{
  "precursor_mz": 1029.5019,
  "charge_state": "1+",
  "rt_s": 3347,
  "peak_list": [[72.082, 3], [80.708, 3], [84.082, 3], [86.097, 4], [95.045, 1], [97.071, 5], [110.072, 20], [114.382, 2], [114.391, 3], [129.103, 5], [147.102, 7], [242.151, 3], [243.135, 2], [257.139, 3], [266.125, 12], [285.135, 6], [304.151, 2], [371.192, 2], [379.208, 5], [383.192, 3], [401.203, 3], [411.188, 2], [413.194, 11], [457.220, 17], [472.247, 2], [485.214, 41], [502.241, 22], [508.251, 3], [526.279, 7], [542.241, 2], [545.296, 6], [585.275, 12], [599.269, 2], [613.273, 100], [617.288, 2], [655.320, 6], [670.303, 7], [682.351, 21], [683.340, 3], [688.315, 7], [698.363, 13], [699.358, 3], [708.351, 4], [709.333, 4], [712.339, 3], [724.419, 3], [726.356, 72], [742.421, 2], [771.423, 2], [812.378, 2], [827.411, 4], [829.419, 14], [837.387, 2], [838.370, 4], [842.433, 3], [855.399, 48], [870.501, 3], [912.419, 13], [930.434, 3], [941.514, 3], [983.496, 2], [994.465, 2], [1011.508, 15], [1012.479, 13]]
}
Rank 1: AEFHQIEGV, secure, 99%
PTMs: none
Chemical formula: C46H68N12O15
Calculated monoisotopic mass: 1028.4927 Da
From protein: Phenylalanine--tRNA ligase alpha subunit (FARSA, Q9Y285)
Taxon: Homo sapiens
Residues whose order the peaks leave open: A1-E2
Identified fragments: V immonium (72.082); L/I immonium (86.097); H immonium (110.072); int QI (242.151); int IE (243.135); int FH-CO (257.139); int HQ (266.125); int FH (285.135); y3+ (304.151); int QIE (371.192); int HQI (379.208); int FHQ (413.194); a4+ (457.220); b4+ (485.214); int HQIE (508.251); int FHQI (526.279); y5+ (545.296); a5+ (585.275); b5+ (613.273); y6+ (682.351); a6+ (698.363); b6-H2O+ (708.351); b6-NH3+ (709.333); b6+ (726.356); y7+ (829.419); b7-H2O+ (837.387); b7-NH3+ (838.370); b7+ (855.399); b8+ (912.419); parent-NH3+ (1012.479)

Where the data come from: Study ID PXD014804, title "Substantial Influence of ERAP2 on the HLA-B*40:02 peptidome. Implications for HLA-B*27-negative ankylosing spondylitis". Sample organism: Homo sapiens. Conditions of this sample: strain: HMy2.C1R transfected with HLA-B*40:02; material: B lymphoblastoid cells; extract: HLA class I-bound peptides (W6/32 immunoaffinity, acid elution). No protease was added before measurement. Data were collected with HCD fragmentation on Q Exactive.